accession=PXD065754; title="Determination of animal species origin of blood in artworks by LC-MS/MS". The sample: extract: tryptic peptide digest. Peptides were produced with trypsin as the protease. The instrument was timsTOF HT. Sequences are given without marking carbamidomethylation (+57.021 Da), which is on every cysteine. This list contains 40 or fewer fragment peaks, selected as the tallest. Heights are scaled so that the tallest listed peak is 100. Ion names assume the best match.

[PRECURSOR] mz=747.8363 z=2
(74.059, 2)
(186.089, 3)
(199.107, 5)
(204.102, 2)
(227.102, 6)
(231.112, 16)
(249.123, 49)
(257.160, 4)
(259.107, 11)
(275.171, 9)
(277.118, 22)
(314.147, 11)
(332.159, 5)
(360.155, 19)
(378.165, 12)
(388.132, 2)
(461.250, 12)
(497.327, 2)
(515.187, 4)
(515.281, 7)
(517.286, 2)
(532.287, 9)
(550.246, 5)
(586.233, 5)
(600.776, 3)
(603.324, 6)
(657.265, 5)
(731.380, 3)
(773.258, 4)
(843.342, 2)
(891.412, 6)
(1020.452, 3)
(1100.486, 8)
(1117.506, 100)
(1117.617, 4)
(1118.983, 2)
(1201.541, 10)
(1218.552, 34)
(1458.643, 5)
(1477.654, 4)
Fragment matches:
y2 +QK: 275.171
y3 +W: 461.250
y4 +A: 532.287
y5 +A: 603.324
y6 +Q: 731.380
y7 +C: 891.412
y8 +E: 1020.452
y9 +P: 1117.506
y10 +T: 1218.552
b2 +EF: 277.118
b3 +T: 378.165
y2-18: 257.160
y9-17: 1100.486
y9-18^2: 550.246
y10-18^2: 600.776
b2-18: 259.107
b3-18: 360.155
a2: 249.123
int(TP): 199.107
int(PE): 227.102
int(PECQ): 515.187
int(PECQAA): 657.265
immonium T: 74.059
Candidates:
  EFTPECQAAWQK, probability 99%
Mods: only the fixed ones
Elemental formula: C66H95N17O21S
Theoretical neutral mass: 1493.6609 Da
Backbone bonds with an ion: 9 of 11
Neutral mass: 1493.658 Da